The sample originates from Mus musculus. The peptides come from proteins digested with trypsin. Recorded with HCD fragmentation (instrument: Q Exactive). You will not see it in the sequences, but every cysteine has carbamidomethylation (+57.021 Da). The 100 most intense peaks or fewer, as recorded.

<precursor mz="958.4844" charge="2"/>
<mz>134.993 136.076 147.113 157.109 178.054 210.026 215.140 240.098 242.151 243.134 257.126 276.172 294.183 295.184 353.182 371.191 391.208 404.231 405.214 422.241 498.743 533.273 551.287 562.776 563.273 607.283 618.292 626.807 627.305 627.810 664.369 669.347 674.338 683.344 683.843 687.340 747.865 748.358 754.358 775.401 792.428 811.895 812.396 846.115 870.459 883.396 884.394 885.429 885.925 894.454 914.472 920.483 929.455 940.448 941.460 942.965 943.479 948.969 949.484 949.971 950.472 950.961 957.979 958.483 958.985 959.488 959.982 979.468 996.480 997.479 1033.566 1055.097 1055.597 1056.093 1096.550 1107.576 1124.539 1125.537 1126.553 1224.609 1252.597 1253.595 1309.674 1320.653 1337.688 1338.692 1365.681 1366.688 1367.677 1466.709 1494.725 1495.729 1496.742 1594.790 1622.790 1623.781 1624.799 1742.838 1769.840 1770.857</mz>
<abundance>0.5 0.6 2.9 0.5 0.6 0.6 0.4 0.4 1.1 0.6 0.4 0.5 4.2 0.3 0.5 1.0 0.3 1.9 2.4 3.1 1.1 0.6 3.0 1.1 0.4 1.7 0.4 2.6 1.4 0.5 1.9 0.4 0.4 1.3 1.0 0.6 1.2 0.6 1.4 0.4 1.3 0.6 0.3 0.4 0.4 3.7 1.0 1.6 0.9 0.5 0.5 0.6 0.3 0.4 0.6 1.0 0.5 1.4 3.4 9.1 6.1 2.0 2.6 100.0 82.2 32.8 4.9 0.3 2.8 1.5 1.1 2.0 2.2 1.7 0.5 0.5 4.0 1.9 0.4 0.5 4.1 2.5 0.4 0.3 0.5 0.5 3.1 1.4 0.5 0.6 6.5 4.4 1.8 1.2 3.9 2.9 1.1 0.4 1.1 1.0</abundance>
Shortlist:
- RFSSEFELQQLEQFK	firm, 99%
Mods: none
Chemical formula: C87H130N22O27
Intensity explained: 93%
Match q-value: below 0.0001
Protein: Aminopeptidase N (Anpep, P97449)
Residues: 907-921
Organism: Mus musculus
What each peak is:
- 147.11: y1
- 294.18: y2
- 422.24: y3
- 551.29: y4
- 664.37: y5
- 792.43: y6
- 920.48: y7
- 1033.57: y8
- 1309.67: y10
- 391.21: b3
- 607.28: b5
- 754.36: b6
- 883.40: b7
- 996.48: b8
- 498.74: b8^2
- 1124.54: b9
- 562.78: b9^2
- 1252.60: b10
- 626.81: b10^2
- 1365.68: b11
- 683.34: b11^2
- 1494.73: b12
- 747.87: b12^2
- 1622.79: b13
- 811.90: b13^2
- 1769.84: b14
- 885.43: b14^2
- 276.17: y2-H2O
- 404.23: y3-H2O
- 405.21: y3-NH3
- 533.27: y4-H2O
- 775.40: y6-NH3
- 1594.79: y13-H2O
- 1742.84: y14-NH3
- 618.29: b10-NH3^2
- 674.34: b11-H2O^2
- 1096.55: a9
- 1224.61: a10
- 1337.69: a11
- 949.48: precursor-H2O^2
- 949.97: precursor-NH3^2
- 958.48: precursor^2
- 215.14: internal EL-CO
- 242.15: internal LQ
- 243.13: internal EL
- 257.13: internal QQ
- 353.18: internal ELQ-H2O
- 371.19: internal ELQ
- 295.18: y2 M+1
- 563.27: b9^2 M+1
- 627.31: b10^2 M+1
- 627.81: b10^2 M+2
- 683.84: b11^2 M+1
- 812.40: b13^2 M+1
- 884.39: b7 M+1
- 885.93: b14^2 M+1
- 950.47: precursor-NH3^2 M+1
- 958.99: precursor^2 M+1
- 959.49: precursor^2 M+2
- 959.98: precursor^2 M+3
- 997.48: b8 M+1
- 1125.54: b9 M+1
- 1253.60: b10 M+1
- 1338.69: a11 M+1
- 1366.69: b11 M+1
- 1495.73: b12 M+1
- 1496.74: b12 M+2
- 1623.78: b13 M+1
- 1770.86: b14 M+1